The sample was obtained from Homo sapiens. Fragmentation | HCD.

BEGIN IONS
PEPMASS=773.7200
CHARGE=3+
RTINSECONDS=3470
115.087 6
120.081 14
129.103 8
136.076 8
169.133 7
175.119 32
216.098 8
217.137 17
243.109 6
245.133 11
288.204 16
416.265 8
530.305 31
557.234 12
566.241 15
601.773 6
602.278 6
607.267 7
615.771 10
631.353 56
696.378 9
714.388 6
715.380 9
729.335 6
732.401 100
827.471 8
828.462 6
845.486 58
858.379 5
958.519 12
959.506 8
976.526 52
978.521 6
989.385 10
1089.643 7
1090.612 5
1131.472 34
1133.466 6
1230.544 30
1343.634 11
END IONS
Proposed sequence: AASQSFHEGTDVIMLTTNQIR
Estimated confidence: almost certain, 99%
Mods: none; Elemental formula: C98H159N29O34S; Calculated mass: 2318.1325 Da; Matched intensity: 88%; Observed mass: 2318.138 Da; Residues the ladder does not order: A1-H7, G9-D11
Annotation:
mz,ion
115.087,a2
120.081,immonium F
175.119,y1
216.098,int SQ
217.137,int IM-CO
243.109,int NQ
245.133,int IM
288.204,y2
416.265,y3
530.305,y4
557.234,b11-H2O^2
566.241,b11^2
607.267,b12-NH3^2
615.771,b12^2
631.353,y5
714.388,y6-H2O
715.380,y6-NH3
729.335,b7
732.401,y6
827.471,y7-H2O
828.462,y7-NH3
845.486,y7
858.379,b8
958.519,y8-H2O
959.506,y8-NH3
976.526,y8
1131.472,b11
1230.544,b12
1343.634,b13